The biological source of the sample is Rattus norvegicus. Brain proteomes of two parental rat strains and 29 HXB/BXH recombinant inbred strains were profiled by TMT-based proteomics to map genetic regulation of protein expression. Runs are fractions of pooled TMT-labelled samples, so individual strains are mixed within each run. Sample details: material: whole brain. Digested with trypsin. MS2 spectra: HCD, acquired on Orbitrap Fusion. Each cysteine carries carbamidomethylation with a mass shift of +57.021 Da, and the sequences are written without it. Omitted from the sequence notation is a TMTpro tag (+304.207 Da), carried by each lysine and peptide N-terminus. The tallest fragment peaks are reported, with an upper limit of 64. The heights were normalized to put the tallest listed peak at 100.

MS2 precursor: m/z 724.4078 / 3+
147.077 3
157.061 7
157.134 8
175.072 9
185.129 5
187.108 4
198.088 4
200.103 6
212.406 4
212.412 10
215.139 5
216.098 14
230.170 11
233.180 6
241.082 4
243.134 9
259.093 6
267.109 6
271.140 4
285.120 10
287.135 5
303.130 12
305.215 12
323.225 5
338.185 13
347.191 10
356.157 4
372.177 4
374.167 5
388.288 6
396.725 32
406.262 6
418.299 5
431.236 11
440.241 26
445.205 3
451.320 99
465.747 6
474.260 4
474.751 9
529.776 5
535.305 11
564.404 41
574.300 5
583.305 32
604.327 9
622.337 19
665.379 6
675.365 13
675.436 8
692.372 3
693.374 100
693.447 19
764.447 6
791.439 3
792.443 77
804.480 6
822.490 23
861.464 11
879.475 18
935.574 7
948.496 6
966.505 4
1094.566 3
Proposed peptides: {"TESAVSSQAAIEELK": "99%"}
Mods: only the fixed ones
Monoisotopic mass: 2170.1978 Da
Backbone bonds with an ion: 13 of 14
Taxon: Rattus norvegicus
Precursor neutral mass: 2170.202 Da
Residues the ladder does not order: none
Peak annotations: 451.320: y1, 564.404: y2, 693.447: y3, 822.490: y4, 935.574: y5, 406.262: b1, 535.305: b2, 622.337: b3, 693.374: b4, 792.443: b5, 879.475: b6, 966.505: b7, 1094.566: b8, 675.436: y3-18, 804.480: y4-18, 604.327: b3-18, 675.365: b4-18, 861.464: b6-18, 948.496: b7-18, 665.379: a4, 764.447: a5, 147.077: internal-SS-28, 157.061: internal-SS-18, 157.134: internal-AI-28, 175.072: internal-SS, 185.129: internal-AI, 187.108: internal-VS, 198.088: internal-SQ-18, 200.103: internal-QA, 215.139: internal-IE-28, 216.098: internal-SQ, 241.082: internal-EE-18, 243.134: internal-IE, 259.093: internal-EE, 271.140: internal-QAA, 285.120: internal-SSQ-18, 287.135: internal-SQA, 303.130: internal-SSQ, 372.177: internal-IEE, 374.167: internal-SSQA, 305.215: cleaved tag